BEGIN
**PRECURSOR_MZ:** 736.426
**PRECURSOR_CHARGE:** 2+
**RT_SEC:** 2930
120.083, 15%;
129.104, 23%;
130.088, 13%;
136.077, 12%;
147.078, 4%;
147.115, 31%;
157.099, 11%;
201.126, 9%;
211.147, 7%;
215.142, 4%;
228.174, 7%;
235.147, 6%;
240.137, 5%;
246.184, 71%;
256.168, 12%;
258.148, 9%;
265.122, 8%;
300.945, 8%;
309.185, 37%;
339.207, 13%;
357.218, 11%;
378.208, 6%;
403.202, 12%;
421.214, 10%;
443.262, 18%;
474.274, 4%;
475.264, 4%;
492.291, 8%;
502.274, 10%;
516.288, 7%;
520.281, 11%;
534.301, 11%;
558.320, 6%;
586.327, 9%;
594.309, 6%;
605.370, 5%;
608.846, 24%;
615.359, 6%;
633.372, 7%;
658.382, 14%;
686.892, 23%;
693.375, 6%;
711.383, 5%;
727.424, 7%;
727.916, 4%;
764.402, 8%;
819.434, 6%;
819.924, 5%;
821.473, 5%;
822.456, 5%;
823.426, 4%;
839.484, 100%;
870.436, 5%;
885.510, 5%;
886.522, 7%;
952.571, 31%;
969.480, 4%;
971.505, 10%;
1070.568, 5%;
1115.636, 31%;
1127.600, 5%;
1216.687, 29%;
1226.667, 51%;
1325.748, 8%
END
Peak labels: y1 +K at 147.12 | y2 +V at 246.18 | y5 +PQD at 586.33 | y7 +PR at 839.48 | y8 +L at 952.57 | y9 +Y at 1115.64 | y9^2+ at 558.32 | y10 +T at 1216.69 | y10^2+ at 608.85 | y11^2+ +V at 658.38 | y12^2+ +G at 686.89 | b2 +VG at 157.10 | b3 +V at 256.17 | b4 +T at 357.22 | b5 +Y at 520.28 | b6 +L at 633.37 | b8 +PR at 886.52 | b9^2+ +P at 492.29 | b11 +QD at 1226.67 | b12 +V at 1325.75 | y1-17 at 130.09 | y7-18 at 821.47 | y7-17 at 822.46 | b4-18 at 339.21 | b5-18 at 502.27 | b6-18 at 615.36 | a2 at 129.10 | a3 at 228.17 | a6 at 605.37 | precursor-18^2+ at 727.42 | precursor-17^2+ at 727.92 | int VT at 201.13 | int LP at 211.15 | int GVT-18 at 240.14 | int GVT at 258.15 | int TY at 265.12 | int TYL at 378.21 | int GVTY at 421.21 | int TYLP at 475.26 | int PRPQD at 594.31 | int PRPQDV at 693.38 | immonium Y at 136.08
Proposed sequence: VGVTYLPRPQDVK
Est. probability: 0.99
Explained intensity: 78% | Bond coverage: 10 of 12 | Neutral mass: 1470.837 Da | Specificity: one end was not made by the enzyme

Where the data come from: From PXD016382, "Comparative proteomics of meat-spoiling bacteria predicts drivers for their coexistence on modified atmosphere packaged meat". The protease used was trypsin. Which instrument and fragmentation? Q Exactive HF-X and HCD.